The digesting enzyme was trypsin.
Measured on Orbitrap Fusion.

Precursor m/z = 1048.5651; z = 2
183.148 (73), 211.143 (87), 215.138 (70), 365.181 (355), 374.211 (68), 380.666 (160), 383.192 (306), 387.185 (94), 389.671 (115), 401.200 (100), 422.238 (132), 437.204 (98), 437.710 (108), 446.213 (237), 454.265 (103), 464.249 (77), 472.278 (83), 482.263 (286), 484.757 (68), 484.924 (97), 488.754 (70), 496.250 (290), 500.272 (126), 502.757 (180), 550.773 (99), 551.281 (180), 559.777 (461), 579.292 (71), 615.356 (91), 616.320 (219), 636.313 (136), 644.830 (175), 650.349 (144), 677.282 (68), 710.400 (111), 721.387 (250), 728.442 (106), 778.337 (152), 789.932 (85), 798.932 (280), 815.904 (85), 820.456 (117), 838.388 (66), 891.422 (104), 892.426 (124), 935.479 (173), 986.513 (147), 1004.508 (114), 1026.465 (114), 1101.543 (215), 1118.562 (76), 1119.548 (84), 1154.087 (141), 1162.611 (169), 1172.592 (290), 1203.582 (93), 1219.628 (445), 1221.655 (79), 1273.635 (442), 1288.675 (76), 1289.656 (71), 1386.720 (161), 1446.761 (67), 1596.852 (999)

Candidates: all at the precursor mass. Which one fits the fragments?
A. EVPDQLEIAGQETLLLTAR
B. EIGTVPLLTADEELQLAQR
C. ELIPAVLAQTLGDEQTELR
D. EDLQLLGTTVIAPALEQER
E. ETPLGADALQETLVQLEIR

B. How many b and y ions match? 0 for A, 14 for B, 1 for C, 0 for D and 0 for E.

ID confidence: 99%
Ion assignments: 215.138: a2; 374.211: y3; 383.192: b4-H2O; 401.200: b4; 472.278: a5; 482.263: b5-H2O; 500.272: b5; 551.281: y9²⁺; 615.356: y5; 710.400: b7; 728.442: y6; 789.932: y14-H2O²⁺; 798.932: y14²⁺; 986.513: y8; 1101.543: y9; 1172.592: y10; 1221.655: b12-H2O; 1273.635: y11; 1386.720: y12; 1596.852: y14